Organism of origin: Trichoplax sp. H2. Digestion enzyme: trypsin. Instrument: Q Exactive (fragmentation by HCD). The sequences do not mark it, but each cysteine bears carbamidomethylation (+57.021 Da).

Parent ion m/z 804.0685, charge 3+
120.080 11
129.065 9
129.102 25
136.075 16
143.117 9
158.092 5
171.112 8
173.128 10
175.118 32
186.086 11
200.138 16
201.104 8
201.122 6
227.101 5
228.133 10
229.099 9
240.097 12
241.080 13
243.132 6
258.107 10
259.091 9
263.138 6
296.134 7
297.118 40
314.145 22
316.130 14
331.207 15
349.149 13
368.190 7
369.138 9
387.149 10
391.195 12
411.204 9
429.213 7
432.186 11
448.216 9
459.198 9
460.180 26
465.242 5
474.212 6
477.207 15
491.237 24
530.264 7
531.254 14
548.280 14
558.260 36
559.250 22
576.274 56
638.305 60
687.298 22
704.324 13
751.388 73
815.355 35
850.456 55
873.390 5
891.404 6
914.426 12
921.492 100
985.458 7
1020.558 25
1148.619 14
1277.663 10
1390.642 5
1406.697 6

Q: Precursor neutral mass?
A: Take the m/z, subtract 1.00728, multiply what remains by 3, and you get 2409.184 Da.

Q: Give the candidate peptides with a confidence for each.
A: QGQYVPMSIEEQVAVIFCGVR [99%]

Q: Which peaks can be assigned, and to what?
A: 120.080 (immonium F), 136.075 (immonium Y), 143.117 (internal-VA-CO), 158.092 (a2), 171.112 (internal-VA), 173.128 (internal-SI-CO), 175.118 (y1), 186.086 (b2), 200.138 (internal-QV-CO), 201.104 (internal-PM-CO), 201.122 (internal-SI), 228.133 (internal-QV), 229.099 (internal-PM), 240.097 (internal-EQ-H2O), 241.080 (internal-EE-H2O), 243.132 (internal-IE), 258.107 (internal-EQ), 259.091 (internal-EE), 263.138 (internal-YV), 296.134 (b3-H2O), 297.118 (b3-NH3), 314.145 (b3), 316.130 (internal-PMS), 331.207 (y3), 349.149 (internal-GQY), 369.138 (internal-EEQ-H2O), 387.149 (internal-EEQ), 391.195 (internal-QYV), 429.213 (internal-PMSI), 448.216 (internal-GQYV), 459.198 (b4-H2O), 460.180 (b4-NH3), 474.212 (y4-NH3), 477.207 (b4), 491.237 (y4), 548.280 (a5), 558.260 (b5-H2O), 559.250 (b5-NH3), 576.274 (b5), 638.305 (y5), 687.298 (internal-PMSIEE), 751.388 (y6), 850.456 (y7), 873.390 (b8-H2O), 891.404 (b8), 921.492 (y8), 1020.558 (y9), 1148.619 (y10), 1277.663 (y11), 1406.697 (y12)

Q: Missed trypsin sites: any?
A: Missed sites: 0.

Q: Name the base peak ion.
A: Peak m/z 921.492 -> y8: the last 8 residues (AVIFCGVR), charge 1+.